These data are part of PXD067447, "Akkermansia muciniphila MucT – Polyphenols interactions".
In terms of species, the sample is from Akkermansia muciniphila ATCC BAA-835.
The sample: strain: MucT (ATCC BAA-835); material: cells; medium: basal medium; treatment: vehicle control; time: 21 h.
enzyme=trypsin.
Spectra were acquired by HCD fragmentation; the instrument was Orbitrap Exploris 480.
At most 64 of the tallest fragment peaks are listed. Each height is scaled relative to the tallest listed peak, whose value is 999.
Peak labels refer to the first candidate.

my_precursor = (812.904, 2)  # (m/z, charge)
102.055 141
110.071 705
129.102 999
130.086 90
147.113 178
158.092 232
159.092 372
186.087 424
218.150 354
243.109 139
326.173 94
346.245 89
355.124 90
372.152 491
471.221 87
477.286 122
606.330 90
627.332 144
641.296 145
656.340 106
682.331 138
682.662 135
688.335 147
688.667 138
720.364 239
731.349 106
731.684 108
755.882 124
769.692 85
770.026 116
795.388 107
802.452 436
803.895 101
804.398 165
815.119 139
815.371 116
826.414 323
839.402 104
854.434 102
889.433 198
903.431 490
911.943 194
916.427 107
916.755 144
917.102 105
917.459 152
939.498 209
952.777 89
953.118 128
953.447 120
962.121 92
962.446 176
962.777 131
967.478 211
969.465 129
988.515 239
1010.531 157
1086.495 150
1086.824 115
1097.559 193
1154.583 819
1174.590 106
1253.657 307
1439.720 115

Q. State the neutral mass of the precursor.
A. The value is 1623.793 Da, the product of (m/z − 1.00728) and 2.

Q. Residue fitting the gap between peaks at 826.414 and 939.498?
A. Measured gap 113.084 versus residue mass 113.084: a match to leucine or isoleucine (L/I).

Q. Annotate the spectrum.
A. 147.113 y(1); 218.150 y(2); 641.296 y(5); 826.414 y(7); 939.498 y(8); 1010.531 y(9); 1097.559 y(10); 1154.583 y(11); 1253.657 y(12); 627.332 y(12) 2+; 1439.720 y(14); 720.364 y(14) 2+; 755.882 y(15) 2+; 186.087 b(2); 243.109 b(3); 372.152 b(4); 471.221 b(5); 129.102 y(1)-H2O; 130.086 y(1)-NH3; 355.124 b(4)-NH3; 967.478 b(11)-NH3; 158.092 a(2); 803.895 precursor-H2O 2+; 804.398 precursor-NH3 2+; 102.055 Imm-E

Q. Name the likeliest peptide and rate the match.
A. NAGEVGSALGKYMEAK (0.99)